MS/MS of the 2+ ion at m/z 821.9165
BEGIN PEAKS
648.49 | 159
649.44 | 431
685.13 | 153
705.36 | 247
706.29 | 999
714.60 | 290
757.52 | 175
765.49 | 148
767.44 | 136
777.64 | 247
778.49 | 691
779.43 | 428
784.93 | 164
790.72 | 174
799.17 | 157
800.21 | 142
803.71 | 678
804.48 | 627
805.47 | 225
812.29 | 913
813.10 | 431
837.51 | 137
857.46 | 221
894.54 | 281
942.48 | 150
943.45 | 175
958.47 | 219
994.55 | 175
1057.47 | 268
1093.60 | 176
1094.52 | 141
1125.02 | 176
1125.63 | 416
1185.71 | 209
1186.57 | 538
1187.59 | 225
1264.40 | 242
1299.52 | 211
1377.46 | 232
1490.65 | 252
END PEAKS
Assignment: TSESLC[Carbamidomethyl]QNNMVILK[Label:13C(6)], probability 60% / none of these, probability 40%
Precursor neutral mass: 1641.818 Da
Matched peaks:
ion	m/z
y7	837.51
y9	1125.63
b11	1264.40
b12	1377.46
b13	1490.65
y6-H2O	705.36

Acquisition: Sample: Mus musculus. Recorded for this sample: strain: TtT/GF; material: cultured cells; silac mix: vehicle (light) and SB431542 TGFβ receptor I inhibitor (heavy); fraction: fraction 9. The sample was digested using trypsin. The instrument used was LTQ Orbitrap. Fragment tolerance: 0.5 m/z.